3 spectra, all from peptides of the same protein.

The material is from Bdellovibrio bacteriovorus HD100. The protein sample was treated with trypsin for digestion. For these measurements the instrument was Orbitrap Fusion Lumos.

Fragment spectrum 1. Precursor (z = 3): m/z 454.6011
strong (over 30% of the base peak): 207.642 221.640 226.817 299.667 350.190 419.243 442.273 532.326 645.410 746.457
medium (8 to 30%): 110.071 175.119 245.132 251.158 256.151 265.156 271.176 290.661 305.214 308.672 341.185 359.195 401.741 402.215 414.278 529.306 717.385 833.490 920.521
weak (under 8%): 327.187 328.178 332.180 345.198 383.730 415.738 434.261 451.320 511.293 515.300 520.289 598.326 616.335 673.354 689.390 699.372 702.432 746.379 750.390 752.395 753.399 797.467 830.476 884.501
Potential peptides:
* [+304.2071]-HSSTILMIR (99%)
Assigned peaks: 532.33 is y4, 442.27 is b1, 221.64 is b1^2, 350.19 is b4-H2O^2, 419.24 is y3, 645.41 is y5, 299.67 is b3-H2O^2, 746.46 is y6, 175.12 is y1, 265.16 is b2^2, 833.49 is y7, 414.28 is a1, 256.15 is b2-H2O^2, 305.21 is whole tag, 920.52 is y8, 271.18 is y2-NH3, 308.67 is b3^2, 110.07 is imm. H, 245.13 is LM internal, 402.22 is y3-NH3, 529.31 is b2, 717.39 is b4, 359.20 is b4^2, 699.37 is b4-H2O, 515.30 is y4-NH3, 689.39 is a4, 598.33 is b3-H2O, 616.34 is b3, 511.29 is b2-H2O, 415.74 is b5^2

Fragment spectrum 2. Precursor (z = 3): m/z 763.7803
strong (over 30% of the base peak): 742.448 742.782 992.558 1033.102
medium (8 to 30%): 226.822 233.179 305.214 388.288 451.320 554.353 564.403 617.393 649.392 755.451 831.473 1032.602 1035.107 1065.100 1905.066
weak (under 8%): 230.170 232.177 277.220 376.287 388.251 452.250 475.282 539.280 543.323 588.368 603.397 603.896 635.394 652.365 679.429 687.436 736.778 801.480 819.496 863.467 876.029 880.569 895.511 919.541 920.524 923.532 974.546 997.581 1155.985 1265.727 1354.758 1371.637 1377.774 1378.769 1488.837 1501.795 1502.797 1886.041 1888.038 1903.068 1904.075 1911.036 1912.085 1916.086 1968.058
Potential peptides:
* [+304.2071]-M[+15.9949]SLVNK[+304.2071]PSEDIK[+304.2071] (99%)
Assigned peaks: 742.78 is prec-CH4SO^3+i, 742.45 is prec-CH4SO^3, 992.56 is y6, 451.32 is y1, 564.40 is y2, 305.21 is whole tag, 649.39 is b6^2, 687.44 is b4-CH4SO, 801.48 is b5-CH4SO, 876.03 is y10^2, 588.37 is b3-CH4SO, 679.43 is y3, 863.47 is b10^2, 819.50 is y9^2, 895.51 is y5, 452.25 is b1, 652.37 is b3, 539.28 is b2, 919.54 is y11^2, 475.28 is b2-CH4SO, 974.55 is y6-H2O

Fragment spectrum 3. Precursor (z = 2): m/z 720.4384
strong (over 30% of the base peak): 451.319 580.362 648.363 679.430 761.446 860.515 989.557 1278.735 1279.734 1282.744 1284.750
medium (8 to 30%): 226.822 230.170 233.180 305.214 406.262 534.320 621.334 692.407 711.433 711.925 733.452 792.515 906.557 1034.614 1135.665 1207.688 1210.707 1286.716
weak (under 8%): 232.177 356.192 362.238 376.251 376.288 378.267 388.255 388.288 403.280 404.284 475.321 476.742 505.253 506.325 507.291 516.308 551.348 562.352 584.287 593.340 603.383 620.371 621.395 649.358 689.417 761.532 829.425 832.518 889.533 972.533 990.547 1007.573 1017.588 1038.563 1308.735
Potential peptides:
* [+304.2071]-TQNIVEK[+304.2071] (99%)
Assigned peaks: 761.45 is b4, 648.36 is b3, 679.43 is y3, 860.52 is b5, 451.32 is y1, 580.36 is y2, 989.56 is b6, 406.26 is b1, 711.93 is prec-NH3^2, 305.21 is whole tag, 733.45 is a4, 534.32 is b2, 1034.61 is y6, 906.56 is y5, 792.52 is y4, 711.43 is prec-H2O^2, 1017.59 is y6-NH3, 378.27 is a1, 562.35 is y2-H2O, 620.37 is a3, 506.33 is a2, 832.52 is a5, 356.19 is QNI internal, 972.53 is b6-NH3, 516.31 is b2-H2O, 889.53 is y5-NH3

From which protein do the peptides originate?
Beta sliding clamp (dnaN, Q6MRS0).

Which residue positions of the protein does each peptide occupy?
TQNIVEK (17-23), MSLVNKPSEDIK (177-188), HSSTILMIR (229-237).

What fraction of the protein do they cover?
Residues covered: 28; residues in the protein: 368; coverage: 8%.